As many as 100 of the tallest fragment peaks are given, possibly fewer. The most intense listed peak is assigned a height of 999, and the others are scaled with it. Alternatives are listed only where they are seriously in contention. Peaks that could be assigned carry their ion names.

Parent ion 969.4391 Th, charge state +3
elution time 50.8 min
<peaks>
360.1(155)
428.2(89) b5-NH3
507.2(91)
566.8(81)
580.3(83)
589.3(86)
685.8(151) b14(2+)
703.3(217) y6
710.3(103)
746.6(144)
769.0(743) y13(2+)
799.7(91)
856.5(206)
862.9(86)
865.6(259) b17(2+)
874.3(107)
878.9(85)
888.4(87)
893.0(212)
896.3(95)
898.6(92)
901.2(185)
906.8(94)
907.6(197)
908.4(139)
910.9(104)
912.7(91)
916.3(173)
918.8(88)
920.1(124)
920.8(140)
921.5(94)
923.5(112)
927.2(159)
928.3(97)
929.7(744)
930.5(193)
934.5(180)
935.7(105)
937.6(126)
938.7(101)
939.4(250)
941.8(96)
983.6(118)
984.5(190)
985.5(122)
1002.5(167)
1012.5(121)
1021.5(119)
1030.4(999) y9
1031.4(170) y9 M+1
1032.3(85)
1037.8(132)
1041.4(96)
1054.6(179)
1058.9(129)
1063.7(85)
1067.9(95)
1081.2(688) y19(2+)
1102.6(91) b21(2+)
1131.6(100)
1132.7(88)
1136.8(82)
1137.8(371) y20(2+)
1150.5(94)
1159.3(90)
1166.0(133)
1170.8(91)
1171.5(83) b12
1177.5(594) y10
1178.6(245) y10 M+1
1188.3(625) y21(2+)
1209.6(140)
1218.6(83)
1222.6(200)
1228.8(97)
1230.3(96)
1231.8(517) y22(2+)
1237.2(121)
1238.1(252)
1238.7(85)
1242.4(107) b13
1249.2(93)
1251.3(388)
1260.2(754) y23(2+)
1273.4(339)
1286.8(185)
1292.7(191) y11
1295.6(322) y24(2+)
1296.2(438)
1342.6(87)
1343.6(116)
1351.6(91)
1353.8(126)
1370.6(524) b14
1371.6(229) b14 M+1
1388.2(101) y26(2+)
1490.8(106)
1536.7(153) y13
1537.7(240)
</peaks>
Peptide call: MGQAGSTISNSHAQPFDFPDDSQNAK(fo)K (prob. 0.65); alternatively MGQAGSTISNSHAQPFDFPDDS(fo)QNAKK (prob. 0.20)
Localization is not certain.
From protein: Gap junction alpha-1 protein (Gja1, P23242)
Position in protein: 320-346

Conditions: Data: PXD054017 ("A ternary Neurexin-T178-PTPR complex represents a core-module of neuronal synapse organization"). Organisms in this study: Mus musculus and Rattus norvegicus. Sample details: material: brain membrane fraction; treatment: affinity purification with anti-TAFA1; method: Orbitrap Elite, CID top10. The proteins had been digested by trypsin. Note that fragmentation was by CID. Fragment tolerance: 0.5 m/z.